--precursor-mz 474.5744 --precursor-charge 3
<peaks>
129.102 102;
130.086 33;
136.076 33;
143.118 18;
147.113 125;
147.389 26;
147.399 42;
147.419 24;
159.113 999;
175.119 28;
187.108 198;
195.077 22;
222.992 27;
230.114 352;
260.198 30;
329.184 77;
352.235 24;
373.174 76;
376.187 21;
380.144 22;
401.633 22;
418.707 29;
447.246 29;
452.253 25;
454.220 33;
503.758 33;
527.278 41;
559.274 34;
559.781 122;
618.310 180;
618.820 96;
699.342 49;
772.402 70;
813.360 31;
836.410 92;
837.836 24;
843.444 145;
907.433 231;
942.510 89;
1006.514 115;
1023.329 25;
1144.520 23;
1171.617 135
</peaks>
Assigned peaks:
147.113,y1+ +K
260.198,y2+ +L
699.342,y5+ +EM[+15.9949]Y
836.410,y6+ +H
418.707,y6++
907.433,y7+ +A
454.220,y7++
1006.514,y8+ +V
503.758,y8++
618.310,y10++ +TQ
187.108,b2+ +SV
129.102,y1-H2O+
130.086,y1-NH3+
772.402,y6-CH4SO+
843.444,y7-CH4SO+
942.510,y8-CH4SO+
559.274,y9-NH3++
1171.617,y10-CH4SO+
1144.520,b10-H2O+
159.113,a2+
230.114,int. TQ
329.184,int. VTQ
136.076,imm Y
First choice: SVTQVAHEM[+15.9949]YLK, 99%
Elemental formula: C62H100N16O20S
Mass error: -0.5 ppm
Share of listed intensity explained: 81%
Bonds covered: 7 of 11
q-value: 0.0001
Protein match: unspecific monooxygenase (LOC113500158, A0A7E5W7Q5)
Position in protein: 51-62
Organism: Trichoplusia ni
Order not fixed by the main ion series: S1-V2, T3-Q4, E8-Y10

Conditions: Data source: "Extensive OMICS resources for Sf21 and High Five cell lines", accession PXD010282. Organisms in this study: Spodoptera frugiperda and Trichoplusia ni. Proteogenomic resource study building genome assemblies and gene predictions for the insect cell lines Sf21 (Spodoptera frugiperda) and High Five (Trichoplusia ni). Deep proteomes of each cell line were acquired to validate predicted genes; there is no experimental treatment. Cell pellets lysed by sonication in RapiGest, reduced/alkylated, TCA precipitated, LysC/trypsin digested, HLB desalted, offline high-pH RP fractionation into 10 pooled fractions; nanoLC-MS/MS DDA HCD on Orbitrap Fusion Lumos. Sample conditions: strain: High Five; material: cells; extract: tryptic peptides, high pH reversed-phase prefractionated; method: MaxQuant Andromeda peak list, HCD FTMS. The enzyme used for digestion was trypsin. The software merged each recognised isotope cluster into one peak at charge 1.